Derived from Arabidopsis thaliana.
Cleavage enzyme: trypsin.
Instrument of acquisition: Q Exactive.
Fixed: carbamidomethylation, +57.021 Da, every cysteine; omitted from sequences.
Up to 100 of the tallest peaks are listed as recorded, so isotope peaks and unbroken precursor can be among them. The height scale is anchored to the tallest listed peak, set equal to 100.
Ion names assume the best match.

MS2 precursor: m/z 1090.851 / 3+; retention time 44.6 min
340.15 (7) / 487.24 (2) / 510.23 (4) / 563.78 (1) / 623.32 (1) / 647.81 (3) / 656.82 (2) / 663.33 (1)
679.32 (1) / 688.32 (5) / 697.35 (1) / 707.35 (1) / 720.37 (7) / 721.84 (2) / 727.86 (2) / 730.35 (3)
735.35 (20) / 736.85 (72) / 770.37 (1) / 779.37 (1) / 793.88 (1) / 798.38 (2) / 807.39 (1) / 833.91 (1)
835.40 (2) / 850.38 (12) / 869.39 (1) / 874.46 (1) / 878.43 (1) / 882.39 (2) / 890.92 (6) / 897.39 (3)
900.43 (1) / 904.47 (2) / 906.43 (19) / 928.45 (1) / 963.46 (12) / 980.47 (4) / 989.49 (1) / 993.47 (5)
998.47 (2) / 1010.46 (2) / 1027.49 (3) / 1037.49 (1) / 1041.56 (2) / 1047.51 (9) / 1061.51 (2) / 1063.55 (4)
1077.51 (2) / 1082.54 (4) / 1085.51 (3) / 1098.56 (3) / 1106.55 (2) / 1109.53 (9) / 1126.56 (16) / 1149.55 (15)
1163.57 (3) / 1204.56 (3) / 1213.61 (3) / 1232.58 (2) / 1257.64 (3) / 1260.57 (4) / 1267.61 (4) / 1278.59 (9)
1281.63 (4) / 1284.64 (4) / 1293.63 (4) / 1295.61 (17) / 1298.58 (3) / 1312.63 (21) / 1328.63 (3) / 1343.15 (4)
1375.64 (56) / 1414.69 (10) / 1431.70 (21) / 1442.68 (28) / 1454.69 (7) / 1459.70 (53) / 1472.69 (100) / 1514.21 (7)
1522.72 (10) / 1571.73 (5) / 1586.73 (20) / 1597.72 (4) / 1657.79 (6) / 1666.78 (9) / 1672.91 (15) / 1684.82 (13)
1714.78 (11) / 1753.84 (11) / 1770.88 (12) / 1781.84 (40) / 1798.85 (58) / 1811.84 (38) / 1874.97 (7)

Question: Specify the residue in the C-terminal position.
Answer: The residue is arginine (R).

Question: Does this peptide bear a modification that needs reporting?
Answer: Negative.

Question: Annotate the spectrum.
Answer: y7 = 735.35, y8 = 850.38, y9 = 963.46, y10 = 1149.55, y11 = 1278.59, y12 = 1375.64, y12^2 = 688.32, y13 = 1472.69, y13^2 = 736.85, y14 = 1586.73, y14^2 = 793.88, y15 = 1657.79, y16 = 1714.78, y17 = 1811.84, y17^2 = 906.43, y24^2 = 1343.15, y28^2 = 1571.73, b9 = 1027.49, b10 = 1126.56, b10^2 = 563.78, b11 = 1312.63, b11^2 = 656.82, b12 = 1459.70, b12^2 = 730.35, b14^2 = 807.39, b15 = 1684.82, b16 = 1798.85, b19^2 = 1061.51, y11-H2O = 1260.57, y12-H2O^2 = 679.32, y13-H2O = 1454.69, y13-H2O^2 = 727.86, b8-NH3 = 897.39, b9-NH3 = 1010.46, b10-NH3 = 1109.53, b11-NH3 = 1295.61, b11-H2O^2 = 647.81, b12-NH3 = 1442.68, b12-NH3^2 = 721.84, b13-NH3^2 = 770.37, b14-H2O^2 = 798.38, b15-H2O = 1666.78, b15-H2O^2 = 833.91, b16-NH3 = 1781.84, b16-H2O^2 = 890.92, a10 = 1098.56, a11 = 1284.64, a12 = 1431.70, internal-PPEW = 510.23, internal-PPEWL = 623.32

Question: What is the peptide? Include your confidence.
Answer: QVQDDGDRLVWFPGANPPEWLDGSMIGDR (prob. 99%)

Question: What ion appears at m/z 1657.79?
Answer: You are looking at y15 at m/z 1657.79, which corresponds to the last 15 residues (ANPPEWLDGSMIGDR), charge 1+.

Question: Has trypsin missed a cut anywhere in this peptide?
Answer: The missed-cleavage count is 1, with no cut after R8.